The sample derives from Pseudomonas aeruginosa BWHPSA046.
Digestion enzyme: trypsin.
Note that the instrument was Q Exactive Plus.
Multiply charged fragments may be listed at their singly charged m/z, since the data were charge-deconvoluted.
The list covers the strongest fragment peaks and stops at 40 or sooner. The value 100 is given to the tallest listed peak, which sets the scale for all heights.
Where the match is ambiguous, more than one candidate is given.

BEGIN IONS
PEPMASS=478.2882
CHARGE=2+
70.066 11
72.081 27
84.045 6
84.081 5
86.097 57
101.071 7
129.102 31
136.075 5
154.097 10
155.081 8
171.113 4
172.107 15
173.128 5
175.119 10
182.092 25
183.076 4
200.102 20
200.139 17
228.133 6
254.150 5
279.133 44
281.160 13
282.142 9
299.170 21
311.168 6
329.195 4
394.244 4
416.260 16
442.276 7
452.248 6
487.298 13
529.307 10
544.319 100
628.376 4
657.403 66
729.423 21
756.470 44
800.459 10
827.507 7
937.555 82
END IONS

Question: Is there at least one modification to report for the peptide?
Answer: The answer is no.

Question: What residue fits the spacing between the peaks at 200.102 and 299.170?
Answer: Taking the difference yields 99.068, in agreement with valine (V), residue mass 99.068.

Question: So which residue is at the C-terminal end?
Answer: Arginine (R).

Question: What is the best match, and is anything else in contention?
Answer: QAVLGAGLAR
Confidence in the match: very high

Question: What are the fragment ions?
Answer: 72.081 [imm. V], 84.045 [imm. Q-NH3], 86.097 [imm. L/I], 101.071 [a(1)], 171.113 [internal AV], 172.107 [a(2)], 175.119 [y(1)], 182.092 [b(2)-H2O], 183.076 [b(2)-NH3], 200.102 [b(2)], 281.160 [b(3)-H2O], 282.142 [b(3)-NH3], 299.170 [b(3)], 394.244 [b(4)-H2O], 416.260 [y(4)], 452.248 [b(5)-NH3], 487.298 [y(5)], 544.319 [y(6)], 657.403 [y(7)], 756.470 [y(8)], 827.507 [y(9)]